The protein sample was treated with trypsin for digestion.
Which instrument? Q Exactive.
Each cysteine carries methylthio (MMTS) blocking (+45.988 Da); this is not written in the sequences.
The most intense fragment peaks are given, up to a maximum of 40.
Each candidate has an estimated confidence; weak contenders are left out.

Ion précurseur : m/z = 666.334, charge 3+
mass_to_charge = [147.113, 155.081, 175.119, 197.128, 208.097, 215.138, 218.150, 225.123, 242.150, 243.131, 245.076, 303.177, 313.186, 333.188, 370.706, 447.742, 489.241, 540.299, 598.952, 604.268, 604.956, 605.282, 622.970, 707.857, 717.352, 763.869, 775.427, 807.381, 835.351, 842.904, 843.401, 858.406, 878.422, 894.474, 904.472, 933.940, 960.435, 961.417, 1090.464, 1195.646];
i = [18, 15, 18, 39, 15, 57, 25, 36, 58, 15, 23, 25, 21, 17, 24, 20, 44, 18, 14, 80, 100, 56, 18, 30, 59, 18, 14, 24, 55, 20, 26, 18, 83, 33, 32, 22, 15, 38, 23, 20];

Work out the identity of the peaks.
[(147.113, "y(1) +K"), (218.150, "y(2) +A"), (775.427, "y(7)"), (904.472, "y(8) +E"), (763.869, "y(13)^2+"), (807.381, "y(14)^2+ +S"), (842.904, "y(15)^2+ +A"), (878.422, "y(16)^2+ +A"), (242.150, "b(2) +LQ"), (313.186, "b(3) +A"), (933.940, "y(17)-17^2+"), (225.123, "b(2)-17"), (843.401, "y(15)^2+ iso1")]

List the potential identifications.
LQAASDESYKETTNLQAK
Estimated confidence: confident, 99%
Alternative assignments: n/a

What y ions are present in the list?
y1, y2, y7, y8, y13, y14, y15 and y16.